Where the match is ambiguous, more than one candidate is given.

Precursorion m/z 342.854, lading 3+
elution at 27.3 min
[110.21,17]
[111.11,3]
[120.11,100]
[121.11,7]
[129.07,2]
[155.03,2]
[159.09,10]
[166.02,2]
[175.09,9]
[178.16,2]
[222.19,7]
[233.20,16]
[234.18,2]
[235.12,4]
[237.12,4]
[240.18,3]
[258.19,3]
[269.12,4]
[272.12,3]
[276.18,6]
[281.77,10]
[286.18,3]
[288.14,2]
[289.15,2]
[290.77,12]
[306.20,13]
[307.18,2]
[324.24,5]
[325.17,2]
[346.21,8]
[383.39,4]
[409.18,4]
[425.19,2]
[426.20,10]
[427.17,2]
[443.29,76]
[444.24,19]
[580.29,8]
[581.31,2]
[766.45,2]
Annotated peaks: 175.09 is y1+ | 346.21 is y3+ | 443.29 is y4+ | 222.19 is y4++ | 580.29 is y5+ | 290.77 is y5++ | 766.45 is y7+ | 272.12 is y2-NH3+ | 233.20 is a2+ | 110.21 is immonium H | 120.11 is immonium F | 444.24 is y4+ isotope | 581.31 is y5+ isotope
Best hit: FLSVHPGNR
Assignment confidence: 50%
Competing matches: FISVHPGNR, 50%
Precursor neutral mass: 1025.540 Da

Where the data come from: Species in the dataset: Rhizobium sp. Leaf68 and Sphingomonas sp. Leaf257. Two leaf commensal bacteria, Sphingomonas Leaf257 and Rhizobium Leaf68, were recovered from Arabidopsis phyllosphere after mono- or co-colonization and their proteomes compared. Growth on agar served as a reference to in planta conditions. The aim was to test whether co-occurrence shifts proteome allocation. The proteins had been digested by trypsin. Measured on Orbitrap Fusion (HCD). Expect fragment mass errors of up to 0.5 m/z.